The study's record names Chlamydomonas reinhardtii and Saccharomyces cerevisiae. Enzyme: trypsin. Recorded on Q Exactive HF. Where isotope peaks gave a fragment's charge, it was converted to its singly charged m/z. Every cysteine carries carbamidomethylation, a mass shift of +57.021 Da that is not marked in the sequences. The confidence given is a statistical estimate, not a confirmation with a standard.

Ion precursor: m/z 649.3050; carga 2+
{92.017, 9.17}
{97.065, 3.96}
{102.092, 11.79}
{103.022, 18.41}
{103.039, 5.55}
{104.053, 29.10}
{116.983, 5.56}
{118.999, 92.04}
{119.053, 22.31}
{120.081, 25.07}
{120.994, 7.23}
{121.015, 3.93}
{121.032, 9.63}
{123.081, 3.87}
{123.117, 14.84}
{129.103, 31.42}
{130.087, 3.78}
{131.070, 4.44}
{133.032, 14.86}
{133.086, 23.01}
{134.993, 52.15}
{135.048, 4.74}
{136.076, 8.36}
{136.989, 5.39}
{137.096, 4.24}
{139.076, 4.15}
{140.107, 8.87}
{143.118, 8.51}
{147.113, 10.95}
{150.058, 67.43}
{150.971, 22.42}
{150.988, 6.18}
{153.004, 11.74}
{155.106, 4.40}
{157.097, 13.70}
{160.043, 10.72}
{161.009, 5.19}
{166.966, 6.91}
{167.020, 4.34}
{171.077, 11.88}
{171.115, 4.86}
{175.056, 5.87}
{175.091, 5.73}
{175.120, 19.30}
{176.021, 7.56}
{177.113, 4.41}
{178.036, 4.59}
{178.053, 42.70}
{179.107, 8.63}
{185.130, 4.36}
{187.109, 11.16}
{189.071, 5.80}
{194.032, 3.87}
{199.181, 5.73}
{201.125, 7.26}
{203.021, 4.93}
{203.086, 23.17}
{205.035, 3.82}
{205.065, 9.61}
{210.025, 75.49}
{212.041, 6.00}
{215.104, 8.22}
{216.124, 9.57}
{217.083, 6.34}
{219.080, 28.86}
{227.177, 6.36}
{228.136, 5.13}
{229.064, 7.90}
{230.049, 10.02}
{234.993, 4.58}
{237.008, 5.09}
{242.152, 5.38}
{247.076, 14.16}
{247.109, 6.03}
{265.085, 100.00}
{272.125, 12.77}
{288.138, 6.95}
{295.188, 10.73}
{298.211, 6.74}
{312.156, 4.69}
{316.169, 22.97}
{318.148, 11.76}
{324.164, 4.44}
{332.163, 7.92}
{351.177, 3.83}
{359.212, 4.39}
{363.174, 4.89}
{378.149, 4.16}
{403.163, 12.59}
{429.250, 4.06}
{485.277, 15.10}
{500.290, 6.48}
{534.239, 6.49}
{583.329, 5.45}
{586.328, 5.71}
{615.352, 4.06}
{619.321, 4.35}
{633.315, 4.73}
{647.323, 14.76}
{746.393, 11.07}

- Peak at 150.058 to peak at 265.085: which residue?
  Gap: 115.027 | Match: aspartate (D) | Residue mass: 115.027

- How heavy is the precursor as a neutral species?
  That works out to 1296.595 Da: (m/z − 1.00728) × 2.

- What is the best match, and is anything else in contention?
  MALLAM(ox)VMGVDM, probability 0.99

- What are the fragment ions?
  150.058 -> y1, 265.085 -> y2, 203.086 -> b2, 316.169 -> b3, 429.250 -> b4, 500.290 -> b5, 647.323 -> b6, 746.393 -> b7, 247.076 -> y2-H2O, 403.163 -> y4-H2O, 583.329 -> b6-CH4SO, 175.091 -> a2, 272.125 -> internal-GVD, 288.138 -> internal-VMG, 298.211 -> internal-ALL, 318.148 -> internal-AM(ox)V, 332.163 -> internal-LAM(ox), 378.149 -> internal-M(ox)VM, 104.053 -> Imm-M